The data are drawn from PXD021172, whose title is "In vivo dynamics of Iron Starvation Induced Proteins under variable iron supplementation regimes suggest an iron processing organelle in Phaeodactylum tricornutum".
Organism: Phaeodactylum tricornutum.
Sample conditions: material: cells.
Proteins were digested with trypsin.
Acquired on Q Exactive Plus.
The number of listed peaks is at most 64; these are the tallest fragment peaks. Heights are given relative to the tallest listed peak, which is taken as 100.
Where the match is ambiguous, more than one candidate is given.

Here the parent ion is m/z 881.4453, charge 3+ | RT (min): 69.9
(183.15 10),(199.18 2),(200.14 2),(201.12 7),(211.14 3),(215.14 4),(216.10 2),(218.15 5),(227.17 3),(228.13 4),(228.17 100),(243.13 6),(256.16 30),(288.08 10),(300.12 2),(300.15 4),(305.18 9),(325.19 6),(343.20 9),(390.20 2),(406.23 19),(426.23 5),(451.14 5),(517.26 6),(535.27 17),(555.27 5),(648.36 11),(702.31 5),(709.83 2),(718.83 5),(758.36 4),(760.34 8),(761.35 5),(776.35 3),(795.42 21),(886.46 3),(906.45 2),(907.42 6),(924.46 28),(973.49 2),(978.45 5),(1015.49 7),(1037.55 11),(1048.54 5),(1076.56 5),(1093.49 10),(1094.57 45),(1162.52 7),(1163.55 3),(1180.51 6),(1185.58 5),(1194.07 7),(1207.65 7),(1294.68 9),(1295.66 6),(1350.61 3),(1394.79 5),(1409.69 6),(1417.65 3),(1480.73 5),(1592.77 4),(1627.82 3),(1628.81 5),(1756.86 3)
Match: (+57.02)-VVSTEQGKEFADSLGIEFLETSAK (medium)
Neutral mass: 2641.314 Da
Assignments:
(183.15 10) [n/a],(199.18 2) [n/a],(200.14 2) [y2-H2O+],(201.12 7) [y2-NH3+],(211.14 3) [n/a],(215.14 4) [internal IE-CO],(216.10 2) [n/a],(218.15 5) [y2+],(227.17 3) [n/a],(228.13 4) [n/a],(228.17 100) [a2+],(243.13 6) [internal IE],(256.16 30) [b2+],(288.08 10) [n/a],(300.12 2) [n/a],(300.15 4) [internal GIE],(305.18 9) [y3+],(325.19 6) [b3-H2O+],(343.20 9) [b3+],(390.20 2) [internal IEF],(406.23 19) [y4+],(426.23 5) [b4-H2O+],(451.14 5) [n/a],(517.26 6) [y5-H2O+],(535.27 17) [y5+],(555.27 5) [b5-H2O+],(648.36 11) [y6+],(702.31 5) [n/a],(709.83 2) [b13-NH3++],(718.83 5) [n/a],(758.36 4) [b7+],(760.34 8) [n/a],(761.35 5) [n/a],(776.35 3) [n/a],(795.42 21) [y7+],(886.46 3) [b8+],(906.45 2) [y8-H2O+],(907.42 6) [y8-NH3+],(924.46 28) [y8+],(973.49 2) [n/a],(978.45 5) [n/a],(1015.49 7) [b9+],(1037.55 11) [y9+],(1048.54 5) [n/a],(1076.56 5) [y10-H2O+],(1093.49 10) [n/a],(1094.57 45) [y10+],(1162.52 7) [n/a],(1163.55 3) [n/a],(1180.51 6) [n/a],(1185.58 5) [y22-NH3++],(1194.07 7) [y22++],(1207.65 7) [y11+],(1294.68 9) [y12+],(1295.66 6) [n/a],(1350.61 3) [n/a],(1394.79 5) [n/a],(1409.69 6) [y13+],(1417.65 3) [b13-H2O+],(1480.73 5) [y14+],(1592.77 4) [n/a],(1627.82 3) [y15+],(1628.81 5) [y15+ 13C],(1756.86 3) [y16+]